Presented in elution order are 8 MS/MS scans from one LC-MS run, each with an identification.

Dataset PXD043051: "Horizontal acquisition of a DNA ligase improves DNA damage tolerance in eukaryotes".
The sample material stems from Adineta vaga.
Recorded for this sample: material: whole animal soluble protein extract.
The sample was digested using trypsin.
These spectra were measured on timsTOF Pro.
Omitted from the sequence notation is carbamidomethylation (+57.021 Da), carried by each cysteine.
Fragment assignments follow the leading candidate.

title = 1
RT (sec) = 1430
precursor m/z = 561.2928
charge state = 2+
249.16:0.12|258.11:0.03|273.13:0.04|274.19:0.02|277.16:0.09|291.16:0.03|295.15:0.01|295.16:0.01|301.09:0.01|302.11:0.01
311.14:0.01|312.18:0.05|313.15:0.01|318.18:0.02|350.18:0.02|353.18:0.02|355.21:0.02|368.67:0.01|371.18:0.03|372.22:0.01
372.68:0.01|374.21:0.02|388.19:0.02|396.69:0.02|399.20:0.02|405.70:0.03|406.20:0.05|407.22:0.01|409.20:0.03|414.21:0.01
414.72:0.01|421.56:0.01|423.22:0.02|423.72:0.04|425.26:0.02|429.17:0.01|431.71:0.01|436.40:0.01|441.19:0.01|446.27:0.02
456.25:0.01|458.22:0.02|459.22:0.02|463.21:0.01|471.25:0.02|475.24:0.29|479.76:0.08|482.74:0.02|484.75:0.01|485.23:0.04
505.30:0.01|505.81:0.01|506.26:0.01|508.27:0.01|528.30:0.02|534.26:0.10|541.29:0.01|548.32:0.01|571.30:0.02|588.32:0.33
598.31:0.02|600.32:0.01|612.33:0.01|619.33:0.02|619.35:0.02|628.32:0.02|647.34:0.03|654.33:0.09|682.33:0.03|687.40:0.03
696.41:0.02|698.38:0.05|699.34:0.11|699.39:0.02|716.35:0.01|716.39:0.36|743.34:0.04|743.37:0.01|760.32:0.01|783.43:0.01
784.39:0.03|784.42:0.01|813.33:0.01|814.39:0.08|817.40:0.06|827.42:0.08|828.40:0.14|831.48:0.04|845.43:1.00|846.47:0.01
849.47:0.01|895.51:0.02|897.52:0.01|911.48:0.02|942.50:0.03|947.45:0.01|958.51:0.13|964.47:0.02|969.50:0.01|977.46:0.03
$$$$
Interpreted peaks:
m/z 249.16: a(2)
m/z 258.11: EQ internal
m/z 277.16: b(2)
m/z 350.18: y(5)-NH3^2
m/z 388.19: b(3)-H2O
m/z 406.20: b(3)
m/z 414.21: y(6)-H2O^2
m/z 423.22: y(6)^2
m/z 458.22: y(3)-NH3
m/z 475.24: y(3)
m/z 506.26: a(4)
m/z 534.26: b(4)
m/z 571.30: y(4)-NH3
m/z 588.32: y(4)
m/z 619.35: a(5)
m/z 647.34: b(5)
m/z 699.34: y(5)-NH3
m/z 716.39: y(5)
m/z 827.42: y(6)-H2O
m/z 828.40: y(6)-NH3
m/z 845.43: y(6)
m/z 947.45: b(7)
Candidate peptides:
#1 IYEQLWNR [probable]
#2 YIEQLWNR [unlikely]
Modified residues: none | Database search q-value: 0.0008

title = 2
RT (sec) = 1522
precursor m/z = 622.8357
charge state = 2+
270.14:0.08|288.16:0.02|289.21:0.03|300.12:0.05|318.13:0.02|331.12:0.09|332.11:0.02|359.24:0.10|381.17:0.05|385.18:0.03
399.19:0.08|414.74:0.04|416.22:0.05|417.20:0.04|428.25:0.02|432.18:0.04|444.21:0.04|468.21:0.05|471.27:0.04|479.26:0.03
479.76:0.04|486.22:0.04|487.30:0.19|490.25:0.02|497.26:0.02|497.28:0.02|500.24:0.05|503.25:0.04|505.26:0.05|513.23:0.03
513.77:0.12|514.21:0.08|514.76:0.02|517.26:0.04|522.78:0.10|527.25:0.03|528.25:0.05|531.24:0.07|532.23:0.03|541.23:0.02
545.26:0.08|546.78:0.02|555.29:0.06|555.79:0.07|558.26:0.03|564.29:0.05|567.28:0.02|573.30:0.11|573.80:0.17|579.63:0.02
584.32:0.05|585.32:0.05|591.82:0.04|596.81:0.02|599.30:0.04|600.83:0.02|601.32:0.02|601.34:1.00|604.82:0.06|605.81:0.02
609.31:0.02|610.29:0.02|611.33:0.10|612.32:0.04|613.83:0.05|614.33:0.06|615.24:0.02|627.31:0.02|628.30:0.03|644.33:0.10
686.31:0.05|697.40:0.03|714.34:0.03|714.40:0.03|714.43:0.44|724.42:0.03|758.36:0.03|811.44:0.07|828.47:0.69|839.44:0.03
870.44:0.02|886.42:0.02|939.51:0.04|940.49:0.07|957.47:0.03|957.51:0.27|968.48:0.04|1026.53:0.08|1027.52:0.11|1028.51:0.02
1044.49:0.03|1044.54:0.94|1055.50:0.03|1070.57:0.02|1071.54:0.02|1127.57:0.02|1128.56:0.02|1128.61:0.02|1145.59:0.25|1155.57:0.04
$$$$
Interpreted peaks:
m/z 270.14: b(3)-H2O
m/z 288.16: b(3)
m/z 300.12: TSE-H2O internal
m/z 318.13: TSE internal
m/z 331.12: SEN internal
m/z 359.24: y(3)
m/z 399.19: b(4)-H2O
m/z 414.74: y(7)^2
m/z 417.20: b(4)
m/z 432.18: TSEN internal
m/z 444.21: SENI internal
m/z 479.26: y(8)^2
m/z 487.30: y(4)
m/z 503.25: a(5)
m/z 513.23: b(5)-H2O
m/z 513.77: y(9)-H2O^2
m/z 514.21: b(5)-NH3
m/z 522.78: y(9)^2
m/z 531.24: b(5)
m/z 564.29: y(10)-H2O^2
m/z 573.30: y(10)^2
m/z 584.32: y(5)-NH3
m/z 601.34: y(5)
m/z 613.83: precursor-H2O^2
m/z 614.33: precursor-NH3^2
m/z 644.33: b(6)
m/z 697.40: y(6)-NH3
m/z 714.43: y(6)
m/z 758.36: b(7)
m/z 811.44: y(7)-NH3
m/z 828.47: y(7)
m/z 886.42: b(8)
m/z 939.51: y(8)-H2O
m/z 940.49: y(8)-NH3
m/z 957.47: b(9)
m/z 957.51: y(8)
m/z 1026.53: y(9)-H2O
m/z 1027.52: y(9)-NH3
m/z 1044.54: y(9)
m/z 1070.57: b(10)
m/z 1127.57: y(10)-H2O
m/z 1128.56: y(10)-NH3
m/z 1145.59: y(10)
Candidate peptides:
#1 VTSENINQAIR [confident]
Modified residues: none | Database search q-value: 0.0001

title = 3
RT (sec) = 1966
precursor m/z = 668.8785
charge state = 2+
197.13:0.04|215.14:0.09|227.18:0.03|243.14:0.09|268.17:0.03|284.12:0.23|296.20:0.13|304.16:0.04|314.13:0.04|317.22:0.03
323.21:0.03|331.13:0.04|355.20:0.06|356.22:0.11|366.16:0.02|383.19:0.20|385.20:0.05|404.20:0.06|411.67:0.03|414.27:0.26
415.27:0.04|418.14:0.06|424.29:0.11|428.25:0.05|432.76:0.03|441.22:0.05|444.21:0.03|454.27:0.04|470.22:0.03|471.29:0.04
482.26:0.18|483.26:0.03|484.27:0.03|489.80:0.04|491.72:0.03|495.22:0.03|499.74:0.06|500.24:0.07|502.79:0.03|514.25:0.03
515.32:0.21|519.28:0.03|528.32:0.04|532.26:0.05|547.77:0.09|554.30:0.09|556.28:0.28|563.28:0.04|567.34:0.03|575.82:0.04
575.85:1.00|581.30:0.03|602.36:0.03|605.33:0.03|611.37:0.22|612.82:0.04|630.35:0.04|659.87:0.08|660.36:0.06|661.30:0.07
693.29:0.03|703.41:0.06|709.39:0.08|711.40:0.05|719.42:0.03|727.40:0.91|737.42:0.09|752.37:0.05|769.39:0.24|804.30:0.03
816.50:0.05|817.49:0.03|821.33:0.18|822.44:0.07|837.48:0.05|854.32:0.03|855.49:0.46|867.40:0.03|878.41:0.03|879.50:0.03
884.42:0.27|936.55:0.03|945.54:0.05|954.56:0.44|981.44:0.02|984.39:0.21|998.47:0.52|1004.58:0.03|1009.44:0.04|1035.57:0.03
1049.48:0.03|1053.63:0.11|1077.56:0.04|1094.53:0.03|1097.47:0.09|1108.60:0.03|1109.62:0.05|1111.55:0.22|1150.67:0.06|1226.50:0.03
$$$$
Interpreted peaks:
m/z 268.17: APV internal
m/z 284.12: b(3)
m/z 296.20: PVV internal
m/z 314.13: PDT internal
m/z 317.22: y(3)
m/z 355.20: y(7)-H2O^2
m/z 383.19: b(4)
m/z 414.27: y(4)
m/z 424.29: PVVK internal
m/z 428.25: y(8)^2
m/z 454.27: a(5)
m/z 482.26: b(5)
m/z 515.32: y(5)
m/z 575.85: y(11)^2
m/z 602.36: y(12)-H2O^2
m/z 611.37: y(12)^2
m/z 630.35: y(6)
m/z 659.87: precursor-H2O^2
m/z 660.36: precursor-NH3^2
m/z 709.39: y(7)-H2O
m/z 727.40: y(7)
m/z 822.44: b(8)
m/z 837.48: y(8)-H2O
m/z 855.49: y(8)
m/z 936.55: y(9)-H2O
m/z 954.56: y(9)
m/z 1053.63: y(10)
m/z 1077.56: b(11)
m/z 1150.67: y(11)
Candidate peptides:
#1 DAPVVKPDTPGLK [confident]
Modified residues: none | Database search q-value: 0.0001

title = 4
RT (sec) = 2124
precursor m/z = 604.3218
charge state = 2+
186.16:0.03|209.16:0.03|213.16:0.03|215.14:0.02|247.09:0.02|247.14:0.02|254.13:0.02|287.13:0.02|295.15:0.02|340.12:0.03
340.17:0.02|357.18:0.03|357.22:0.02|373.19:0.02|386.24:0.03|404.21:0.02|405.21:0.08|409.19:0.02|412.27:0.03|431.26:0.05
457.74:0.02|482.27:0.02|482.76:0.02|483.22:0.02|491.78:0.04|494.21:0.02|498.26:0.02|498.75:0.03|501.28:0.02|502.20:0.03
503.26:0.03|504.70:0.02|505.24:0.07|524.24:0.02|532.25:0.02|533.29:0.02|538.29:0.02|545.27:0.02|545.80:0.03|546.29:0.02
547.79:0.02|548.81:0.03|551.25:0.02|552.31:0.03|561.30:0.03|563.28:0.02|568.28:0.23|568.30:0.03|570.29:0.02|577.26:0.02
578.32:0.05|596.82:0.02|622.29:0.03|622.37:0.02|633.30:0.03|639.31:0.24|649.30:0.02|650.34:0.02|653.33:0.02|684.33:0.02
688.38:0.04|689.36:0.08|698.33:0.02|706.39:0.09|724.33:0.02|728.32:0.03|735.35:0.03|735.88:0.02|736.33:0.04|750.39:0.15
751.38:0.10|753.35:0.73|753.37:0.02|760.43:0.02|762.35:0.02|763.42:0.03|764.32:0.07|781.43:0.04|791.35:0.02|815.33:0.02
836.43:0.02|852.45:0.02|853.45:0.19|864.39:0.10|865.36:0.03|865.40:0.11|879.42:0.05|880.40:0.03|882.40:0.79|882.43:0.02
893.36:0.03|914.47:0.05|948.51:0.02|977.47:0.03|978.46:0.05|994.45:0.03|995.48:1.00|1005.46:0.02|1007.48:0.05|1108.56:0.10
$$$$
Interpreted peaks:
m/z 213.16: b(2)
m/z 287.13: y(2)-NH3
m/z 357.18: LEN internal
m/z 405.21: y(3)
m/z 551.25: y(4)-NH3
m/z 568.28: y(4)
m/z 622.29: y(5)-NH3
m/z 639.31: y(5)
m/z 735.35: y(6)-H2O
m/z 736.33: y(6)-NH3
m/z 753.35: y(6)
m/z 864.39: y(7)-H2O
m/z 865.36: y(7)-NH3
m/z 882.40: y(7)
m/z 977.47: y(8)-H2O
m/z 978.46: y(8)-NH3
m/z 995.48: y(8)
m/z 1108.56: y(9)
Candidate peptides:
#1 VILENAYTER [confident]
Modified residues: none | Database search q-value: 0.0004

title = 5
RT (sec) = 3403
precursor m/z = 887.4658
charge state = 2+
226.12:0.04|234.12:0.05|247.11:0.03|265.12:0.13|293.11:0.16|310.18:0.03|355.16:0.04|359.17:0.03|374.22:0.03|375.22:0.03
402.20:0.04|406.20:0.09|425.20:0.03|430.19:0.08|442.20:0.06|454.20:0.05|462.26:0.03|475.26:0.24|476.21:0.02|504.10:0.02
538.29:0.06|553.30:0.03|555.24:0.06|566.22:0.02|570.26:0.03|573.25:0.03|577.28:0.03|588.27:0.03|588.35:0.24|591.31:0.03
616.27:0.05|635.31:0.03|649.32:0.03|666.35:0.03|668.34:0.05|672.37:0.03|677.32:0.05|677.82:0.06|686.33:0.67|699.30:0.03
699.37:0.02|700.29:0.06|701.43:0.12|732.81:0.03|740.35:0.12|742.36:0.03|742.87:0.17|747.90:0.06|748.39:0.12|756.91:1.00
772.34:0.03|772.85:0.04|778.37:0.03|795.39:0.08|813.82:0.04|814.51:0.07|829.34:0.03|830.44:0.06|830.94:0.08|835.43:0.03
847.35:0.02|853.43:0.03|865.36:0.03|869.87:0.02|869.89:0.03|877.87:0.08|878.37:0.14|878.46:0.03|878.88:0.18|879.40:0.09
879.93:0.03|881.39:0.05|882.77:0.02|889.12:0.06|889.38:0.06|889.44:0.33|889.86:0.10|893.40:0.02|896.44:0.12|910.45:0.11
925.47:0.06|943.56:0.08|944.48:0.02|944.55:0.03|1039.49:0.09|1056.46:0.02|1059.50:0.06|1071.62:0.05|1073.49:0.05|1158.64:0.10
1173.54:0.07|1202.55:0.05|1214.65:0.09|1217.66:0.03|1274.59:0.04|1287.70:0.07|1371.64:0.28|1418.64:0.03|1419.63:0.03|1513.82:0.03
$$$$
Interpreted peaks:
m/z 234.12: a(2)
m/z 355.16: PQE internal
m/z 374.22: y(3)
m/z 442.20: PQES internal
m/z 475.26: y(4)
m/z 570.26: PQESQ internal
m/z 588.27: a(5)
m/z 588.35: y(5)
m/z 616.27: b(5)
m/z 699.30: PQESQE internal
m/z 699.37: y(12)-H2O^2
m/z 701.43: y(6)
m/z 747.90: y(13)-H2O^2
m/z 748.39: y(13)-NH3^2
m/z 756.91: y(13)^2
m/z 814.51: y(7)
m/z 830.44: y(14)^2
m/z 830.94: y(14)^2+i
m/z 878.46: precursor-H2O^2
m/z 943.56: y(8)
m/z 1056.46: b(9)-NH3
m/z 1071.62: y(9)
m/z 1073.49: b(9)
m/z 1158.64: y(10)
m/z 1287.70: y(11)
Candidate peptides:
#1 NFPQESQELILTAQR [confident]
Modified residues: none | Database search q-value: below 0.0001
Likely also present: EQVDTYEGIYDEVSK (2+), giving y(4) 462.26, b(5) 573.25, y(5) 577.28, y(6) 740.35, y(7) 853.43, b(7) 865.36, y(8) 910.45, y(9) 1039.49, y(12) 1418.64

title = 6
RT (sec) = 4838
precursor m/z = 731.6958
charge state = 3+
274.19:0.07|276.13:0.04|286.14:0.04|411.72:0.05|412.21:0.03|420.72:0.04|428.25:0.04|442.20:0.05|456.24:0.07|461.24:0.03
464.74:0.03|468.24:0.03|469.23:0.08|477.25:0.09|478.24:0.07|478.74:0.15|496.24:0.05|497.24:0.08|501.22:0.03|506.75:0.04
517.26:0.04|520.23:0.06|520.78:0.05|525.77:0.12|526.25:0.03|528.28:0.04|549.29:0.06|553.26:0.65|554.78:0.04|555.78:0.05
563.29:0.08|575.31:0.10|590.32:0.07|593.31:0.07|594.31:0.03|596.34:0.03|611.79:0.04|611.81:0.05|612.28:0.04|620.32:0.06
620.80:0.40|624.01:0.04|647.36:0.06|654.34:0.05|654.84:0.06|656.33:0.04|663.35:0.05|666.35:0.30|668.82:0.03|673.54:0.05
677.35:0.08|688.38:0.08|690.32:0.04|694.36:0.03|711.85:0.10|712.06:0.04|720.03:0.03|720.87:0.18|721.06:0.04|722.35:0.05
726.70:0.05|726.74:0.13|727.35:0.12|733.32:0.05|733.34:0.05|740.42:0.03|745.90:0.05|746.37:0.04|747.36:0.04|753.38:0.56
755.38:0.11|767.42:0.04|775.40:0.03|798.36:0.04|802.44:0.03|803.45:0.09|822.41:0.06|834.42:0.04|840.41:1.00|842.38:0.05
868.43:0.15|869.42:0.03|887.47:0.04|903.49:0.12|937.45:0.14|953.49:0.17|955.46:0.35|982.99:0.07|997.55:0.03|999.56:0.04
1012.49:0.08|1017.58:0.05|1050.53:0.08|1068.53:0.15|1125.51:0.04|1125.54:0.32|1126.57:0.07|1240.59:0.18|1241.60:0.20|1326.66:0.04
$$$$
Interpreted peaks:
m/z 276.13: QF internal
m/z 286.14: IGD internal
m/z 428.25: a(4)
m/z 456.24: b(4)
m/z 468.24: y(9)-H2O^2
m/z 469.23: b(8)-H2O^2
m/z 477.25: y(9)^2
m/z 478.24: b(8)^2
m/z 496.24: y(4)
m/z 525.77: b(9)-H2O^2
m/z 526.25: y(10)-NH3^2
m/z 553.26: y(5)
m/z 554.78: b(10)-NH3^2
m/z 563.29: b(10)^2
m/z 593.31: b(5)
m/z 611.79: b(11)-H2O^2
m/z 612.28: b(11)-NH3^2
m/z 620.80: b(11)^2
m/z 654.34: y(13)-H2O^2
m/z 654.84: y(13)-H2O^2+i
m/z 666.35: y(6)
m/z 677.35: b(12)^2
m/z 711.85: b(13)-H2O^2
m/z 720.87: b(13)^2
m/z 753.38: y(7)
m/z 755.38: b(14)-H2O^2
m/z 822.41: y(8)-H2O
m/z 840.41: y(8)
m/z 868.43: b(7)
m/z 869.42: y(16)^2
m/z 937.45: b(8)-H2O
m/z 953.49: y(9)
m/z 955.46: b(8)
m/z 982.99: y(18)^2
m/z 1050.53: b(9)-H2O
m/z 1068.53: y(10)
m/z 1125.54: y(11)
m/z 1240.59: b(11)
m/z 1241.60: b(11)+i
Candidate peptides:
#1 DLNIHQFSIGDISSLGGEYK [confident]
Modified residues: none | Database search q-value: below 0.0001

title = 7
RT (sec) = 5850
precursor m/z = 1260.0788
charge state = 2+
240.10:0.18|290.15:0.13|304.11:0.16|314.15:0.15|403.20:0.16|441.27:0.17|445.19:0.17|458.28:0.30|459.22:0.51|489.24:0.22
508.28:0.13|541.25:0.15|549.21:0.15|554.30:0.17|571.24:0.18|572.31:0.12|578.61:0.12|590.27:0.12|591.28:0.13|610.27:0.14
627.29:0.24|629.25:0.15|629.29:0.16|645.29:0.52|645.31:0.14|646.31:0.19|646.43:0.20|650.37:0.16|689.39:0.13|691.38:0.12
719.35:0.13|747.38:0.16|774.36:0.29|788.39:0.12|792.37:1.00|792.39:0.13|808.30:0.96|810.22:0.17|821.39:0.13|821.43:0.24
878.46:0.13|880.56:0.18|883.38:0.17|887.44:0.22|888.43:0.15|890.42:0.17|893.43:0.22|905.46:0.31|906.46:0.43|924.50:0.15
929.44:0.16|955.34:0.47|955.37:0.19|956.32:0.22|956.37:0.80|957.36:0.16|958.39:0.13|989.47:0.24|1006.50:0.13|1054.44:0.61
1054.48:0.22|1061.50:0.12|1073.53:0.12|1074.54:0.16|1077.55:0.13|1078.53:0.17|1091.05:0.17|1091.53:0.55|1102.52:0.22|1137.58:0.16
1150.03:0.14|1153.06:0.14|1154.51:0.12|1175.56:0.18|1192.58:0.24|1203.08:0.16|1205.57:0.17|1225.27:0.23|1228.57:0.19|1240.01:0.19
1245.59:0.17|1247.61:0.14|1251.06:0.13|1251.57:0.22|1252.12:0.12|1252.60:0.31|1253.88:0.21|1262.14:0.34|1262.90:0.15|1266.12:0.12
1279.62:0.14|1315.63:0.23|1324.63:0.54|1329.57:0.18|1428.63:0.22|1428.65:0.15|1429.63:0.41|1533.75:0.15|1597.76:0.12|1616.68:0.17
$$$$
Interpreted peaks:
m/z 290.15: y(2)
m/z 459.22: b(4)
m/z 590.27: QQWF internal
m/z 627.29: b(5)-H2O
m/z 645.29: b(5)
m/z 774.36: b(6)-H2O
m/z 792.37: b(6)
m/z 808.30: y(6)
m/z 887.44: b(7)-H2O
m/z 888.43: b(7)-NH3
m/z 905.46: b(7)
m/z 955.37: y(7)
m/z 1054.44: y(8)
m/z 1073.53: b(8)-H2O
m/z 1091.53: b(8)
m/z 1150.03: y(18)-H2O^2
m/z 1175.56: b(9)-NH3
m/z 1192.58: b(9)
m/z 1251.06: precursor-H2O^2
m/z 1251.57: precursor-NH3^2
m/z 1279.62: b(10)
m/z 1428.63: y(12)
Candidate peptides:
#1 TTQQWFLWTSSVVFGCDWDR [confident]
Modified residues: only the fixed ones | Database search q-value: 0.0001

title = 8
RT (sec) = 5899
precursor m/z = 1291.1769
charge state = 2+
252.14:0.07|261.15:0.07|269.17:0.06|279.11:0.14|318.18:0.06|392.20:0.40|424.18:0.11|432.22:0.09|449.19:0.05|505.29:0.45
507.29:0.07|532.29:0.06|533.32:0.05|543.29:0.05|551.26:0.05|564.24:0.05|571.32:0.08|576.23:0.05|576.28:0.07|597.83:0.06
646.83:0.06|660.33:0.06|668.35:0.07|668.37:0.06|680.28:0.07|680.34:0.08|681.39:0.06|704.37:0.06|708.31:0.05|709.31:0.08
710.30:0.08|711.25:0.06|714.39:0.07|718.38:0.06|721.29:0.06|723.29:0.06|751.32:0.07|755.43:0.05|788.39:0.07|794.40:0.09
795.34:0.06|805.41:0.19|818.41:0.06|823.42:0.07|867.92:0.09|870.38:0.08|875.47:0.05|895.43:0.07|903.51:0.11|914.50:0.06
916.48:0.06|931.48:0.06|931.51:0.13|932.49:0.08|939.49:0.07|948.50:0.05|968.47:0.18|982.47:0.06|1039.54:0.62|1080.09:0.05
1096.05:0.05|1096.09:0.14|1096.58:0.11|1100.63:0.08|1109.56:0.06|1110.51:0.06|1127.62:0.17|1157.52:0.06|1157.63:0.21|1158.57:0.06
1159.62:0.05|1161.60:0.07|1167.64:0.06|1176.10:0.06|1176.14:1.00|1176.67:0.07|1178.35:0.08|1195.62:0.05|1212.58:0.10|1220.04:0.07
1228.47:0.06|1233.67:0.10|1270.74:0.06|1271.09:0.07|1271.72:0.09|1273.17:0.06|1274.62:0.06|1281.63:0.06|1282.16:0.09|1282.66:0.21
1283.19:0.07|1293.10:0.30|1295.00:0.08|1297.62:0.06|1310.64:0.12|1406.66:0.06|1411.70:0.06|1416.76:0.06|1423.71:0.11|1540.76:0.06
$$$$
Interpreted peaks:
m/z 424.18: b(4)
m/z 704.37: y(7)
m/z 708.31: b(7)-NH3
m/z 795.34: b(8)-NH3
m/z 948.50: y(9)
m/z 982.47: b(10)
m/z 1110.51: b(11)
m/z 1167.64: y(23)-H2O^2
m/z 1233.67: y(24)^2
m/z 1271.72: y(12)
m/z 1282.16: precursor-H2O^2
m/z 1282.66: precursor-NH3^2
m/z 1310.64: b(13)
m/z 1423.71: b(14)
Candidate peptides:
#1 DNPPPGFSGLQTVLPLMLTAVNDGK [probable]
Modified residues: none | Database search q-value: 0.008
Likely also present: FMIIPESIIQLTDIYSNETINK (2+), giving b(3) 392.20, b(4) 505.29, y(6) 718.38, y(7) 805.41, b(8) 931.51, y(8) 968.47